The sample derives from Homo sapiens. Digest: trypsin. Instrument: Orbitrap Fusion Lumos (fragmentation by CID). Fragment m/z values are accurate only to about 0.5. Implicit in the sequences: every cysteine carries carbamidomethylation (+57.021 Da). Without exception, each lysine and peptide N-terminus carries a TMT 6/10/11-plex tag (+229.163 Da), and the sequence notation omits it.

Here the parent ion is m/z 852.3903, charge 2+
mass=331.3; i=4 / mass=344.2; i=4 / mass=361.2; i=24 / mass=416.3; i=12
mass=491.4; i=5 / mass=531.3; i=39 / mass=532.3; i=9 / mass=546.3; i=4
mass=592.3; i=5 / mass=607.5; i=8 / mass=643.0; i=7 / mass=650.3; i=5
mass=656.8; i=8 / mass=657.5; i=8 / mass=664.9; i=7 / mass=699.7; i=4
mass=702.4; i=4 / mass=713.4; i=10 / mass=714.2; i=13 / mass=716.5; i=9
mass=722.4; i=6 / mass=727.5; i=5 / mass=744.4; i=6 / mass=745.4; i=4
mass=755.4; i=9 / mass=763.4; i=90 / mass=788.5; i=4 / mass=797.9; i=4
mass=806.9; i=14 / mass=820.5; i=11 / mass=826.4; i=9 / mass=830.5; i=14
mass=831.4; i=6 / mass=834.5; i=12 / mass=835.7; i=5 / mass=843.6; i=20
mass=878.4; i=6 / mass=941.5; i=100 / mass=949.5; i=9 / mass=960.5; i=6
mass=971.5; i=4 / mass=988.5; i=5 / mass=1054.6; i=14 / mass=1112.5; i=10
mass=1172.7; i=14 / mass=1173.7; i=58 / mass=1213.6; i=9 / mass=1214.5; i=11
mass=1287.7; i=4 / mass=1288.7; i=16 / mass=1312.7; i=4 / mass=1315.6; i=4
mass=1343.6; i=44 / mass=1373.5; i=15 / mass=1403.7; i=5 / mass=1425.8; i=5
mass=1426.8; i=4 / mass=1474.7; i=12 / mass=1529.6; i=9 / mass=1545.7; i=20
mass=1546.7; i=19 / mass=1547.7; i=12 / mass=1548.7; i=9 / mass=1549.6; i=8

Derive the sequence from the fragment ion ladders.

The uncharged mass of the precursor at m/z 852.3903 (2+) is 1702.766 Da.

y ions in order from the C-terminus, measured from water plus a proton (19.018):
y2 361.2: +342.2 = possibly R + W (order not shown)
y4 650.3: +289.1 = possibly C(+57.02) + E (order not shown)
y5 763.4: +113.1 = L/I
y6 878.4: +115.0 = D
y7 949.5: +71.1 = A
y8 1112.5: +163.0 = Y
y9 1213.6: +101.1 = T
y10 1373.5: +159.9 = C(+57.02)
Delta (MH+ - last y): 330.3 = T with the terminal +229.16

b fragments, read from the N-terminus, starting with one proton (1.007):
b1 331.3: +330.3 = T with the terminal +229.16
b2 491.4: +160.1 = C(+57.02)
b3 592.3: +100.9 = T
b4 755.4: +163.1 = Y
b5 826.4: +71.0 = A
b6 941.5: +115.1 = D
b7 1054.6: +113.1 = L/I
b8 1214.5: +159.9 = C(+57.02)
b9 1343.6: +129.1 = E
b10 1529.6: +186.0 = W
Beyond the last b ion, up to the whole peptide (MH+, less water): 156.2 = R

So the match is TCTYADICEWR, and its mass works out to 1702.765 Da. These steps cannot tell L from I.

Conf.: 0.99
Interpreted peaks: b1 (331.3); y2-NH3 (344.2); y2 (361.2); b2 (491.4); b3 (592.3); y9^2 (607.5); y4 (650.3); a4 (727.5); b4 (755.4); y5 (763.4); b5 (826.4); precursor-H2O^2 (843.6); y6 (878.4); b6 (941.5); y7 (949.5); b7 (1054.6); y8 (1112.5); y9 (1213.6); b8 (1214.5); a9 (1315.6); b9 (1343.6); y10 (1373.5); b10 (1529.6)